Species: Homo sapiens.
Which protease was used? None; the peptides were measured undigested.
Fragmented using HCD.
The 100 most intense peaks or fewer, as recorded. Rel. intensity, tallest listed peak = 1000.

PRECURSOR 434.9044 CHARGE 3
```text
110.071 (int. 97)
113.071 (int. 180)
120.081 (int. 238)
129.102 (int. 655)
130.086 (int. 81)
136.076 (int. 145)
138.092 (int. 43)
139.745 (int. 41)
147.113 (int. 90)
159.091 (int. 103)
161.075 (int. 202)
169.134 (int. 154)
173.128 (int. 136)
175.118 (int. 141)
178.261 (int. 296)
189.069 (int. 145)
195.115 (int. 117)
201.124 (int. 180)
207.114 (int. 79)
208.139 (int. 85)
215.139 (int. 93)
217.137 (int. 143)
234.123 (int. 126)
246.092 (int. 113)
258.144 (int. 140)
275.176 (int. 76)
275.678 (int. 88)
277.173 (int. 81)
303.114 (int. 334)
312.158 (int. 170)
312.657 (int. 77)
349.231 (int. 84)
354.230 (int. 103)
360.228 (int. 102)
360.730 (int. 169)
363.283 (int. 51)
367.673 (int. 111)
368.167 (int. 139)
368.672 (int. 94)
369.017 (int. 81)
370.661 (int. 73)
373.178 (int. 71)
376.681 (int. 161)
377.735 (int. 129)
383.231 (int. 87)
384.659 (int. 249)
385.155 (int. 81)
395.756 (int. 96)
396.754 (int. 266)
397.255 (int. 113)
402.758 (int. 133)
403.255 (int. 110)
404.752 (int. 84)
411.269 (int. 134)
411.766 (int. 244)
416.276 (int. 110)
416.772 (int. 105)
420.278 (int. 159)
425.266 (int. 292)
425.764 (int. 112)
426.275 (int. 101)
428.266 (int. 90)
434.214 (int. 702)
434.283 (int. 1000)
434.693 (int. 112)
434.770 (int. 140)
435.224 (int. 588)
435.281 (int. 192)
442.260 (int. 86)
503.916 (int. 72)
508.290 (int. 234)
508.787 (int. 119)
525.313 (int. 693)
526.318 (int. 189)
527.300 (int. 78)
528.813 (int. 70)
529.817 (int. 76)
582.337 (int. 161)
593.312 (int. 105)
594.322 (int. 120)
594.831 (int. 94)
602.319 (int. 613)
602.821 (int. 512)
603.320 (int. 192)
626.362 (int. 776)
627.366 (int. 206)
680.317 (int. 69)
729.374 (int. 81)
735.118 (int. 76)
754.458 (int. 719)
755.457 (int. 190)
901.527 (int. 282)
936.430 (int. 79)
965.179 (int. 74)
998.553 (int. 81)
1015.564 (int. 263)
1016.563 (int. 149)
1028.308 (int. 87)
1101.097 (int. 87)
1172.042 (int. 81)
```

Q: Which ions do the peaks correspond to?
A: 215.139 -> y2 +PV, 428.266 -> y4 +RG, 525.313 -> y5 +P, 626.362 -> y6 +T, 754.458 -> y7 +K, 377.735 -> y7²⁺, 901.527 -> y8 +F, 1015.564 -> y9 +N, 508.290 -> y9²⁺, 602.319 -> y11²⁺ +GM, 593.312 -> b11²⁺, 442.260 -> y8-H2O²⁺, 998.553 -> y9-NH3, 385.155 -> b4-NH3, 129.102 -> a2, 303.114 -> GMN internal, 120.081 -> imm F, 508.787 -> y9²⁺ iso1, 526.318 -> y5 iso1, 602.821 -> y11²⁺ iso1, 603.320 -> y11²⁺ iso2, 627.366 -> y6 iso1, 755.457 -> y7 iso1, 1016.563 -> y9 iso1

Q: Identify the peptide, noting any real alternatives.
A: VGMNFKTPRGPV
Confidence: confident

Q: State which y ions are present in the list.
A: y2, y4, y5, y6, y7, y8, y9 and y11.